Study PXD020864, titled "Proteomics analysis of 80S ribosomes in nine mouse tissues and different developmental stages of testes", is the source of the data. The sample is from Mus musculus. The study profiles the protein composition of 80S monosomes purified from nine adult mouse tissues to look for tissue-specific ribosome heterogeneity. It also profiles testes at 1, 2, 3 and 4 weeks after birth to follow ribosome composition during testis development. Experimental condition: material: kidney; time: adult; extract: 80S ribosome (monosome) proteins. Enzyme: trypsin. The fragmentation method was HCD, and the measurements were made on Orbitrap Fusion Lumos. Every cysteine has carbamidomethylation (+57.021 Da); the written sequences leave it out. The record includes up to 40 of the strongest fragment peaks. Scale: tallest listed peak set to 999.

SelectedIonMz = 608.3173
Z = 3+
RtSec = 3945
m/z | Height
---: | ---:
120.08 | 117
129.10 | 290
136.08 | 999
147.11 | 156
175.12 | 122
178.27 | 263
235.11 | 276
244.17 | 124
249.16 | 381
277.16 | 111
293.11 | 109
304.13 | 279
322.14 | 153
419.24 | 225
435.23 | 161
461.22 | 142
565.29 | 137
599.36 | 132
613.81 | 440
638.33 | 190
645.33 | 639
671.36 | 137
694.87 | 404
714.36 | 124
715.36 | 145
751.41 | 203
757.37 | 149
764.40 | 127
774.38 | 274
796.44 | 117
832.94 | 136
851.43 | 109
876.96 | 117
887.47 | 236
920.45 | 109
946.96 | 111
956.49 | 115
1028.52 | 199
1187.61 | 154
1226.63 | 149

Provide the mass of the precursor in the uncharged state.
1821.930 Da, from (m/z − 1.00728) × 3.

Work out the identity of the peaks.
175.12	y1
419.24	y3
645.33	y5
774.38	y6
887.47	y7
694.87	y11²⁺
751.41	y12²⁺
832.94	y13²⁺
322.14	b3
435.23	b4
304.13	b3-H2O
249.16	int YI-CO
277.16	int YI
120.08	immonium F
136.08	immonium Y

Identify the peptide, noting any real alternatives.
1. ASYILMEKIEPEPFR (prob. 0.99)